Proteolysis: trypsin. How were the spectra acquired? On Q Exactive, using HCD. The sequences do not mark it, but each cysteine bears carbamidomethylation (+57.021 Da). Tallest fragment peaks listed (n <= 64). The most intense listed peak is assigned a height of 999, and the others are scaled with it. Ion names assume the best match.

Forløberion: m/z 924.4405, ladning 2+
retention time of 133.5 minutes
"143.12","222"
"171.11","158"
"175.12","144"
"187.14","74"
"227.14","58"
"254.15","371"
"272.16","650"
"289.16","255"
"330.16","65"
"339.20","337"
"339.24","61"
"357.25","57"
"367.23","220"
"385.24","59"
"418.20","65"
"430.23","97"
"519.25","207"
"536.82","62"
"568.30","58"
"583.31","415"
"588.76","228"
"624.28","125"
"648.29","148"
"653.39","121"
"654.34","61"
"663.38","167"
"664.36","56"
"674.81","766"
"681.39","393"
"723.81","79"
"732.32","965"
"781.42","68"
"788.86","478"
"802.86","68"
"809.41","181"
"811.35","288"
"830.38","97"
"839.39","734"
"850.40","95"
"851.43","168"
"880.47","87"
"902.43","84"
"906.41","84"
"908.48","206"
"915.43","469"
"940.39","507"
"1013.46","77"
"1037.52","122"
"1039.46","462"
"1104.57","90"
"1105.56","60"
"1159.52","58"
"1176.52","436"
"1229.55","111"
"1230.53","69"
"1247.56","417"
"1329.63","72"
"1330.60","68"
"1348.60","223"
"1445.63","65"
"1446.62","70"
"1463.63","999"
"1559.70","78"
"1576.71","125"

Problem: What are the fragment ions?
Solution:
175.12  y1 +R
289.16  y2 +N
418.20  y3 +E
519.25  y4 +T
648.29  y5 +E
811.35  y6 +Y
940.39  y7 +E
1039.46  y8 +V
1176.52  y9 +H
588.76  y9++
1247.56  y10 +A
624.28  y10++
1348.60  y11 +T
674.81  y11++
1463.63  y12 +N[+0.9840]
732.32  y12++
1576.71  y13 +I
788.86  y13++
839.39  y14++ +T
171.11  b2 +GI
272.16  b3 +T
385.24  b4 +I
809.41  b8
908.48  b9 +V
1037.52  b10 +E
1329.63  b12 +YE
1559.70  b14 +TE
1229.55  y10-H2O
1230.53  y10-NH3
1330.60  y11-H2O
1445.63  y12-H2O
1446.62  y12-NH3
723.81  y12-NH3++
830.38  y14-H2O++
254.15  b3-H2O
367.23  b4-H2O
583.31  b6-H2O
654.34  b7-H2O
143.12  a2
357.25  a4
781.42  a8
915.43  parent-H2O++
330.16  internal TIN[+0.9840]

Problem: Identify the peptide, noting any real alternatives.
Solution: GITIN[+0.9840]TAHVEYETENR (0.99)

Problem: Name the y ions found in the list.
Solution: y1, y2, y3, y4, y5, y6, y7, y8, y9, y10, y11, y12, y13 and y14.